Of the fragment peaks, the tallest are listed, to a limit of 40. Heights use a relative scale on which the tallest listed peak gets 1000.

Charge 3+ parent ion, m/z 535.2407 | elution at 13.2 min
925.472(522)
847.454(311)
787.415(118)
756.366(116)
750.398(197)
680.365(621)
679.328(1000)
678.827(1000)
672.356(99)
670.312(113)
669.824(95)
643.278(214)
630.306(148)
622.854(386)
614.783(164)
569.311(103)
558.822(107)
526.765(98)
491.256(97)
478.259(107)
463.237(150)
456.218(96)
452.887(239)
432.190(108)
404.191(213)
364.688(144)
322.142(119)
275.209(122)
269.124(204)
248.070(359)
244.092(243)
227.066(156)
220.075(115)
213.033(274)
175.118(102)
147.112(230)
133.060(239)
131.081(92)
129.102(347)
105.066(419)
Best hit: SC[Carbamidomethyl]PGNYPMQHERK (90%)
PTMs: carbamidomethylation on C2; Elemental formula: C66H102N22O21S2; Calculated monoisotopic mass: 1602.7031 Da; Intensity explained: 49%; Bond coverage: 5 of 12; Measured neutral mass: 1602.700 Da
Annotation:
y1 147.112
y4 569.311
y7 925.472
y7^2+ 463.237
y10^2+ 630.306
y11^2+ 678.827
y11^3+ 452.887
b2 248.070
y1-H2O 129.102
y11-H2O^2+ 669.824
y11-NH3^2+ 670.312
a2 220.075
int(PGN) 269.124
int(PGNY) 432.190
y11^2+ iso1 679.328

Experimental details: Experimental condition: run type: standard. Fragment ions were generated by HCD. Sample: chemically synthesised peptides.